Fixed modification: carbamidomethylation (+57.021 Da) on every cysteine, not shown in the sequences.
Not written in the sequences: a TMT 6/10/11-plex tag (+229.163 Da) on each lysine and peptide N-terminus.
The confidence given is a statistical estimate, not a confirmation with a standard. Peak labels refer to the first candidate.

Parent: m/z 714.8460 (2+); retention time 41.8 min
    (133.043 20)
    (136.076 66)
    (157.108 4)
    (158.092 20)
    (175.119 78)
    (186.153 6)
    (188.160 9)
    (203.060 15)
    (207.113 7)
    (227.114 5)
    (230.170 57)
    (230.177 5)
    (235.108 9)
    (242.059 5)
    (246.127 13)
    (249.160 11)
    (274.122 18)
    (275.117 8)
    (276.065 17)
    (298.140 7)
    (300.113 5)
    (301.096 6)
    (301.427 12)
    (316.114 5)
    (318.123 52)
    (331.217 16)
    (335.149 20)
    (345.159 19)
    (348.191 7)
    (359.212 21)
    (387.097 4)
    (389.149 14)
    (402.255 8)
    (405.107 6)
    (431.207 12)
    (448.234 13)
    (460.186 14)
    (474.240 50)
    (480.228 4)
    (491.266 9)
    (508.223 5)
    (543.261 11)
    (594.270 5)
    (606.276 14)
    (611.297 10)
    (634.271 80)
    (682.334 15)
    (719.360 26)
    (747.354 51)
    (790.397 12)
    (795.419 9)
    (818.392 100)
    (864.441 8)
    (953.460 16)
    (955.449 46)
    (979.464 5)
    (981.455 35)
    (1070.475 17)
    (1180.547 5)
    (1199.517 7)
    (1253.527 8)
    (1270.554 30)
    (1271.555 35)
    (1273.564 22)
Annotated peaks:
175.12 y1
335.15 y2
448.23 y3
611.30 y4
682.33 y5
795.42 y6
955.45 y7
1070.48 y8
359.21 b1
474.24 b2
634.27 b3
747.35 b4
818.39 b5
981.46 b6
157.11 y1-18
158.09 y1-17
318.12 y2-17
431.21 y3-17
594.27 y4-17
331.22 a1
606.28 a3
719.36 a4
790.40 a5
953.46 a6
207.11 int. AY-28
235.11 int. AY
246.13 int. CI-28
274.12 int. CI
276.07 int. DC
345.16 int. CIA
348.19 int. IAY
389.15 int. DCI
460.19 int. DCIA
508.22 int. CIAY
133.04 imm C(cam)
136.08 imm Y
230.17 intact tag
First choice: EDCIAYICR (near certain, 99%)
Mods: only the fixed ones
Chemical formula: C57[13C]4H98N15[15N]O19S2
Mass error: +2.4 ppm
Matched intensity: 79%
Bond coverage: 8 of 8
Taxon: Mus musculus
Measured neutral mass: 1427.677 Da

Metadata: Sample: Mus musculus. Recorded for this sample: run type: fraction series; material: hippocampus; time: 12 months of age; extract: RIPA-insoluble fraction (8 M urea, 2% SDS); tmt mix: wild type and N40K transgenic; fraction: 29. The digest was prepared with trypsin. Fragmentation: HCD; instrument: Q Exactive HF.